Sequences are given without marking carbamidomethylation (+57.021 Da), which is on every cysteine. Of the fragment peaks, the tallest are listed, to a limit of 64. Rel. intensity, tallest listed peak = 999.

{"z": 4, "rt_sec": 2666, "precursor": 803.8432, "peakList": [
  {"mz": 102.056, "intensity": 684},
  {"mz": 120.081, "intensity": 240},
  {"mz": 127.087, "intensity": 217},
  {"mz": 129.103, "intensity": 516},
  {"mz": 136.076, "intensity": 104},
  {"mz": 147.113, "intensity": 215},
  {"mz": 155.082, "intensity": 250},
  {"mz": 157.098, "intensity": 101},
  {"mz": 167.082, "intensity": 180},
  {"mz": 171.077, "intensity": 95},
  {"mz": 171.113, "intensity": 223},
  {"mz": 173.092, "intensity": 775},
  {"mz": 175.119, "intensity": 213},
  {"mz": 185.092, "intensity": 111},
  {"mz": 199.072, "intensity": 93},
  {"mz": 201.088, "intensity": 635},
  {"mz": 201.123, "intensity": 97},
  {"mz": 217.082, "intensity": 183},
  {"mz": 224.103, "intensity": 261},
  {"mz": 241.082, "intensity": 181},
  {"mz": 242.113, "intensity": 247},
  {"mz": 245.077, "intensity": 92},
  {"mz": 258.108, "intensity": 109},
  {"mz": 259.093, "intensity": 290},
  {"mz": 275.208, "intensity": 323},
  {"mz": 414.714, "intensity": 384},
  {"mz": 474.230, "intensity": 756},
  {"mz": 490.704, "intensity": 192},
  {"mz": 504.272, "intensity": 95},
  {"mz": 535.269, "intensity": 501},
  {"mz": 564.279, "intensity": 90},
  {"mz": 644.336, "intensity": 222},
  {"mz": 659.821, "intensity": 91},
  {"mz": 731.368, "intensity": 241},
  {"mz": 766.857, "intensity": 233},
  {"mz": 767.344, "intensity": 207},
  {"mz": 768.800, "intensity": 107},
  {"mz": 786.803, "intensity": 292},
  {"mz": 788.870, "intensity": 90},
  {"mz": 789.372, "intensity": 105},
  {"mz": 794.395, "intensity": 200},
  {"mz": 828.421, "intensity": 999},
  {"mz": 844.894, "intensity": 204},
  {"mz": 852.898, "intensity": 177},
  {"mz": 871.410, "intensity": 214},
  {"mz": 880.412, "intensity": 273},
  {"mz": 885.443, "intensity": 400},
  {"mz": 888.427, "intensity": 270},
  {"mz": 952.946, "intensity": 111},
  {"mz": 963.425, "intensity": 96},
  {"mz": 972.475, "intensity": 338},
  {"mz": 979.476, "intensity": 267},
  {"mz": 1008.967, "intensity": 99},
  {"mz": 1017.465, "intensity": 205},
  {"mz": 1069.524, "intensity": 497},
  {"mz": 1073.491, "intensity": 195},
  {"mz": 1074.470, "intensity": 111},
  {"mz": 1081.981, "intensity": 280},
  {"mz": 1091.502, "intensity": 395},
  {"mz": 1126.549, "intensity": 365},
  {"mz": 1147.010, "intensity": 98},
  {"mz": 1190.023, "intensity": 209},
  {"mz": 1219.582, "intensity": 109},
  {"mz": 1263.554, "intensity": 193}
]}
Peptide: AESSDSGAESEEEEAQEEVKGAEQSDNDKK
Reliability: very strong
Other possibilities: none
PTMs: none
Molecular formula: C125H198N36O63
Bond coverage: 15 of 29
From protein: Acyl-CoA-binding domain-containing protein 5 (ACBD5, Q5T8D3)
Protein positions: 191-220
Organism: Homo sapiens
Precursor neutral mass: 3211.344 Da
Ion assignments: {"102.06": "imm E", "129.10": "y1-H2O", "147.11": "y1", "173.09": "a2", "201.09": "b2", "258.11": "internal GAE", "275.21": "y2", "504.27": "y4", "659.82": "y12++", "788.87": "y14++", "789.37": "y14++ 13C", "852.90": "y15++", "888.43": "y16++", "952.95": "y17++", "963.43": "y8", "1008.97": "y18-NH3++", "1017.47": "y18++", "1073.49": "y10-H2O", "1074.47": "y10-NH3", "1081.98": "y19++", "1091.50": "y10", "1190.02": "y21++", "1219.58": "y11"}

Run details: This one is from Homo sapiens. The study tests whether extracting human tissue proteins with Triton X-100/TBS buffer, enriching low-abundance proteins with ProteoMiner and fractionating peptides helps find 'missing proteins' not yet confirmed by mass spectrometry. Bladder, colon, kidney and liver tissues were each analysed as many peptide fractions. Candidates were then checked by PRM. Conditions of this sample: material: kidney tissue; method: LC-MS/MS, Q Exactive HF. Peptides were generated by digestion with trypsin. The peptide ions were fragmented by HCD.